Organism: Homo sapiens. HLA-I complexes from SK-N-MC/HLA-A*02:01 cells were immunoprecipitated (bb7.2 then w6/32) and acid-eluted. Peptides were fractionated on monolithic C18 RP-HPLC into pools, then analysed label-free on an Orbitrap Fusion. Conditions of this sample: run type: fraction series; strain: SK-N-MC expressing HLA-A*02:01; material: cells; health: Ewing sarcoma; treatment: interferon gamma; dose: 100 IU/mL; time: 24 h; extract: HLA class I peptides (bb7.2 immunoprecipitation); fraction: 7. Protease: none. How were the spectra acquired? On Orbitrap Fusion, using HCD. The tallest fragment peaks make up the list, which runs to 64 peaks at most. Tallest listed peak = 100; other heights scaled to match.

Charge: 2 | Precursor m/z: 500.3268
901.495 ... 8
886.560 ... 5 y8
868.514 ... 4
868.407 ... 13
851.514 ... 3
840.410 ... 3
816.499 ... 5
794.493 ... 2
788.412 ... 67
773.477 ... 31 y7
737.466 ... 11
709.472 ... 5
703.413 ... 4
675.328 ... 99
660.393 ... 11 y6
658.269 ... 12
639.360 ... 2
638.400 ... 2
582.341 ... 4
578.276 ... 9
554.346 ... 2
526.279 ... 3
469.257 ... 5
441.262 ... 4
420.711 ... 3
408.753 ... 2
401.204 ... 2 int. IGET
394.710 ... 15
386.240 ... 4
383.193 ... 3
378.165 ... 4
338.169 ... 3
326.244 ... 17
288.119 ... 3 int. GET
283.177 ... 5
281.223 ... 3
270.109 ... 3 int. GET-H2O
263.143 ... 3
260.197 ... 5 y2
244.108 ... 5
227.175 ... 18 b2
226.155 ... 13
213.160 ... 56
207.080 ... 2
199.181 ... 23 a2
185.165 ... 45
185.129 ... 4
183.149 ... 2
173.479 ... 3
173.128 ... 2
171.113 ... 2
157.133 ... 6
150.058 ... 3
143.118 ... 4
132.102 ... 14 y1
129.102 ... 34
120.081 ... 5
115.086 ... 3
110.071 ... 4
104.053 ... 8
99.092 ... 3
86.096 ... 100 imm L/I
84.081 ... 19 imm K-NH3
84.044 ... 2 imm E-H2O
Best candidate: ILIGETIKI
Reliability: 80%
Other contenders: LILSLEAKL 15%
Looks chimeric with: VLLPKGWGM/2 at m/z 500.79, with y1 150.058, y2 207.080, b2 213.160, b3 326.244, y5 578.276, y6 675.328, y7 788.412, b7 794.493, b8 851.514, y8 901.495